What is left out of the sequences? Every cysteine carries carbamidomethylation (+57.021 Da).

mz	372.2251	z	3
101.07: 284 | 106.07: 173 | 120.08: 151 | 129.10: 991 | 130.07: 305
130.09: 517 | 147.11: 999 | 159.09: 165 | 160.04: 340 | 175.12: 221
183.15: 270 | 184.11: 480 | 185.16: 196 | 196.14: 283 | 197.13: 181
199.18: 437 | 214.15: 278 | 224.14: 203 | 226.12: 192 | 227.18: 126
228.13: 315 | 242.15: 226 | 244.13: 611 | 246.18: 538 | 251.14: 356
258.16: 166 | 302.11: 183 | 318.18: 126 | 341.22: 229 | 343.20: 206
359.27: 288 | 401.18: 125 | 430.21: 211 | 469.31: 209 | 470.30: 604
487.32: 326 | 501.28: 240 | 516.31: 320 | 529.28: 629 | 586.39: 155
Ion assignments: 147.11 y1 +K, 246.18 y2 +V, 359.27 y3 +I, 487.32 y4 +Q, 586.39 y5 +V, 244.13 b2 +KD, 430.21 b3 +W, 529.28 b4 +V, 129.10 y1-H2O, 130.09 y1-NH3, 469.31 y4-H2O, 470.30 y4-NH3, 226.12 b2-H2O, 501.28 a4, 214.15 internal-QI-CO, 228.13 internal-VQ, 242.15 internal-QI, 302.11 internal-DW, 341.22 internal-VQI, 401.18 internal-DWV, 101.07 immonium Q, 159.09 immonium W
Best match: KDWVVQIVK (99%)
Chemical formula: C53H87N13O13
Calculated monoisotopic mass: 1113.6546 Da
Matched intensity: 65%
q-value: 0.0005
Neutral mass: 1113.653 Da
Stretches of unproven order: K1-D2

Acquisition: Protease for the digest: trypsin. Tandem mass spectra were obtained on Q Exactive.